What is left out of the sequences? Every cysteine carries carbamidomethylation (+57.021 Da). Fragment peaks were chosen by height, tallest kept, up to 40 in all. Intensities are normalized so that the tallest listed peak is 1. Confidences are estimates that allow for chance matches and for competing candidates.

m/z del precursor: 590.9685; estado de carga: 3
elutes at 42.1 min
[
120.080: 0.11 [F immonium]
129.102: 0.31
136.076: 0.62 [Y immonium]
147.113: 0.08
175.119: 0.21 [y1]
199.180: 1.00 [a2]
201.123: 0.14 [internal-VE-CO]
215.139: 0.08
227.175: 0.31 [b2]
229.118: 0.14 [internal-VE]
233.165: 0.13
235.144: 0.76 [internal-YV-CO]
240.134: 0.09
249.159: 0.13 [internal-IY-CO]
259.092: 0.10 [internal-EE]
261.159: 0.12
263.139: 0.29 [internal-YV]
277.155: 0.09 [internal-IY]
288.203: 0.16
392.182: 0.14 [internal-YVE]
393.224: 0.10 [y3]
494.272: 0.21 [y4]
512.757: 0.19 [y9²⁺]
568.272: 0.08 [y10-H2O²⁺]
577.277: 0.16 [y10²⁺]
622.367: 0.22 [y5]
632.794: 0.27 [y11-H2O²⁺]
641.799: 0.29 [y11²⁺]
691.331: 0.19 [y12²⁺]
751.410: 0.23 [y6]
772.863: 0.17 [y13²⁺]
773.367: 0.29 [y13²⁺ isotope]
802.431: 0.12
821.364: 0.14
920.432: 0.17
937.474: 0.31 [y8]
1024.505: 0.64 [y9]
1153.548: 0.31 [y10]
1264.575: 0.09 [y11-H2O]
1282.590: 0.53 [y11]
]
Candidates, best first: {"IIYVEESGEEKTFAR": "very strong"}
PTMs: none | Theoretical neutral mass: 1769.8836 Da | Intensity explained: 86% | Protein: Structural maintenance of chromosomes protein 1B (SMC1B, Q8NDV3) | Taxon: Homo sapiens

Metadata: Sample from Homo sapiens. Recorded for this sample: clinical group: histologically normal; time: fetal; material: ovary; extract: basic reversed-phase peptide fractionation; method: basic reversed-phase fractionation, LTQ Orbitrap Elite; fraction: 09. Proteolytic enzyme: trypsin. How were the ions fragmented? By HCD.